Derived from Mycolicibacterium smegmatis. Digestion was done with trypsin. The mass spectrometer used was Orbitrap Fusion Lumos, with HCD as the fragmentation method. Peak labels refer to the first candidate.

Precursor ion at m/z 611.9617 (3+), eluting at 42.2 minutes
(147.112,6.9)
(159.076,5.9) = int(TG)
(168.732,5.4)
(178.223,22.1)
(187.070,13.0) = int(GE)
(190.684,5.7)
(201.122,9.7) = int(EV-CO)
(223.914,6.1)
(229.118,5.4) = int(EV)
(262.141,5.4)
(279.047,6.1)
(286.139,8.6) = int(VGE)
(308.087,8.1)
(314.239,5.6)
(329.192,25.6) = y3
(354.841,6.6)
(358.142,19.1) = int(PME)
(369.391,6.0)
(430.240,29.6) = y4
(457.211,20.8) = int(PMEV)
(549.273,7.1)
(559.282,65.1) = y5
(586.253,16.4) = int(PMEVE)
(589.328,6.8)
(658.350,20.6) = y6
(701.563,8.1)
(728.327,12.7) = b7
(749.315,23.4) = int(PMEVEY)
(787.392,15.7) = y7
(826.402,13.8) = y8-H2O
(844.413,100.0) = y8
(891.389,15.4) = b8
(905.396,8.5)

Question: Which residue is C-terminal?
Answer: It is arginine (R).

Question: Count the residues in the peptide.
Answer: It contains 17 residues.

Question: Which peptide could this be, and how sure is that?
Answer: {"AAPMEVEYVGEVETGPR": "firm, 99%"}

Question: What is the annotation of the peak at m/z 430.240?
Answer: At m/z 430.240: y4, corresponding to the last 4 residues (TGPR), charge 1+.

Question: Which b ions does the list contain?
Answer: b7 and b8.

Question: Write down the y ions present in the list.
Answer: y3, y4, y5, y6, y7 and y8.